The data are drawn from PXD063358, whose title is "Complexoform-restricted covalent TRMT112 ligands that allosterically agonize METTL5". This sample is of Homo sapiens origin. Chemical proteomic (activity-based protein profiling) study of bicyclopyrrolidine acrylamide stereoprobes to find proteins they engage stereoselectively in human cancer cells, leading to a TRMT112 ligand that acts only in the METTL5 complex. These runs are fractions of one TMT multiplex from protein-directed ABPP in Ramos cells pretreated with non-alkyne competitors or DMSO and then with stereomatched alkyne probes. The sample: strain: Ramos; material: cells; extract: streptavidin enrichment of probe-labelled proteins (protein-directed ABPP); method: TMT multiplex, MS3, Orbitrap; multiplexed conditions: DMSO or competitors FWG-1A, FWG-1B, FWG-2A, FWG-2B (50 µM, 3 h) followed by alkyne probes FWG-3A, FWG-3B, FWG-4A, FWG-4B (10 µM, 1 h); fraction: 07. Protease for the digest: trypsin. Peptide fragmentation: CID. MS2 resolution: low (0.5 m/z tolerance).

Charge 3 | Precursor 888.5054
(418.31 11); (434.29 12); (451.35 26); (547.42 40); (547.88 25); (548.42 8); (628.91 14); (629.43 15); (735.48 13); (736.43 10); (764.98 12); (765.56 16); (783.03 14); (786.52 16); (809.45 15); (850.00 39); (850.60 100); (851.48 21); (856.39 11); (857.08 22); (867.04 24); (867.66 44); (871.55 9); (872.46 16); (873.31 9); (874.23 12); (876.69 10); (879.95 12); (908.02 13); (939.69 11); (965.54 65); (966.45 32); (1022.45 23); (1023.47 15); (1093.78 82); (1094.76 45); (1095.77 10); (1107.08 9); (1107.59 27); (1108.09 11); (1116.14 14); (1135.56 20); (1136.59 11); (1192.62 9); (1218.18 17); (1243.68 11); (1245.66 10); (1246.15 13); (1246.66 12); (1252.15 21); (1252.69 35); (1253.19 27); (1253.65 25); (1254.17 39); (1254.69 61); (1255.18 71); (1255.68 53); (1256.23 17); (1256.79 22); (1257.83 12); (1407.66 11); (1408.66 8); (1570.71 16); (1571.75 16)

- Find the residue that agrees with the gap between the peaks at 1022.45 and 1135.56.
  The residue matching the gap of 113.11 is leucine or isoleucine (L/I), residue mass 113.08.

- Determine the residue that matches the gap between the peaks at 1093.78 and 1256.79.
  The spacing comes out at 163.01. That corresponds to tyrosine (Y), residue mass 163.06.

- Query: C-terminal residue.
  Lysine [K].

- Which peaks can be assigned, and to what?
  {"1093.78": "y4+", "965.54": "b6+ or y12++", "1094.76": "y4+ isotope", "547.42": "y4++", "850.00": "y10++", "451.35": "y1+", "1022.45": "b7+", "1256.79": "y5+", "1135.56": "b8+", "1570.71": "b12+", "1571.75": "b12+ isotope", "1023.47": "b7+ isotope", "628.91": "y5++", "908.02": "y11++", "735.48": "b4+", "1257.83": "y5+ isotope", "764.98": "y8++", "434.29": "b1+", "1136.59": "b8+ isotope", "1407.66": "b11+", "1192.62": "b9+", "1408.66": "b11+ isotope"}

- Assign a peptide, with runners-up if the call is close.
  (tmtpro)-ETSIDDGLGSQYPLK(tmtpro)K(tmtpro)
Certainty: very high, 99%